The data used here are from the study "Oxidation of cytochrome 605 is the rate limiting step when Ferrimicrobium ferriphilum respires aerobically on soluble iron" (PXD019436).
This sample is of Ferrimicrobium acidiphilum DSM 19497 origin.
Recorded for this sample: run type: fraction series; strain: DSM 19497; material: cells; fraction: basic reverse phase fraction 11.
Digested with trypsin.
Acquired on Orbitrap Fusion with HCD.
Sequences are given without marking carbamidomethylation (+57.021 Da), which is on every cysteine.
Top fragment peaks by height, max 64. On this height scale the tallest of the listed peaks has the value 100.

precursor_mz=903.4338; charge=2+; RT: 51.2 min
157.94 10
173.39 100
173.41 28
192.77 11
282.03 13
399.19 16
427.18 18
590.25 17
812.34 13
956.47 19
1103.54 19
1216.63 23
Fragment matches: 399.19 = a4; 427.18 = b4; 590.25 = b5; 956.47 = y9; 1103.54 = y10; 1216.63 = y11
Assignment: (pyro)-QSDLYLFDVDTGSLLH
Reliability: 0.90
Modifications: cyclisation to pyroglutamate on the N-terminus
Formula: C82H120N18O28
Bond coverage: 4 of 15
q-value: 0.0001
Protein: Trehalose import ATP-binding protein SugC (sugC2, A0A0D8FRC8)
Taxon: Ferrimicrobium acidiphilum